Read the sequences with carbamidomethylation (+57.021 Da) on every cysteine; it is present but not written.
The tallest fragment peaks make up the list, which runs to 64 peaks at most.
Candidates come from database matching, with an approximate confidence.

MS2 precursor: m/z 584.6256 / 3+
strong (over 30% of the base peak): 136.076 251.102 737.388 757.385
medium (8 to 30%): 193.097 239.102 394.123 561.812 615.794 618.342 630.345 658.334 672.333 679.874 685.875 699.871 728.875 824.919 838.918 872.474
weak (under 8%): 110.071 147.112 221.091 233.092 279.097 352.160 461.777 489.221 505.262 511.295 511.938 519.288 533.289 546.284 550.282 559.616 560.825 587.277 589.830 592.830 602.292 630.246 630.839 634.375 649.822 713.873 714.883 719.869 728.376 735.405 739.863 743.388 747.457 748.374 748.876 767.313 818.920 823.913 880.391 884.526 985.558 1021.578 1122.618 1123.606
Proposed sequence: DYDVHHLHRGLLGYG
P(correct): 0.99
Modifications: none
Molecular formula: C79H114N24O22
Calculated monoisotopic mass: 1750.8540 Da
Matched intensity: 73%
Cleavages seen: 13 of 14
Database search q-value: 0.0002
Precursor neutral mass: 1750.855 Da
Matched peaks: y2 +YG (239.102), y8 (872.474), y9 +L (985.558), y10 +H (1122.618), y10++ (561.812), y11++ +H (630.345), y12++ +V (679.874), y13++ +D (737.388), y14++ +Y (818.920), y14+++ (546.284), b2 +DY (279.097), b3 +D (394.123), b5 +VH (630.246), b6 +H (767.313), b7 +L (880.391), b9++ +HR (587.277), b10++ +G (615.794), b11++ +L (672.333), b12++ +L (728.875), b13++ +G (757.385), b14++ +Y (838.918), y2-H2O (221.091), b12-H2O++ (719.869), b13-H2O++ (748.374), b13-NH3++ (748.876), a2 (251.102), int DVH (352.160), int DVHH (489.221), immonium H (110.071), immonium Y (136.076), y11++ M+1 (630.839), y10 M+1 (1123.606)

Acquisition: Sample conditions: run type: standard; material: synthetic tryptic peptide pool. Fragmentation: HCD; instrument: Orbitrap Fusion ETD. No biological sample was used; the peptides were synthesised.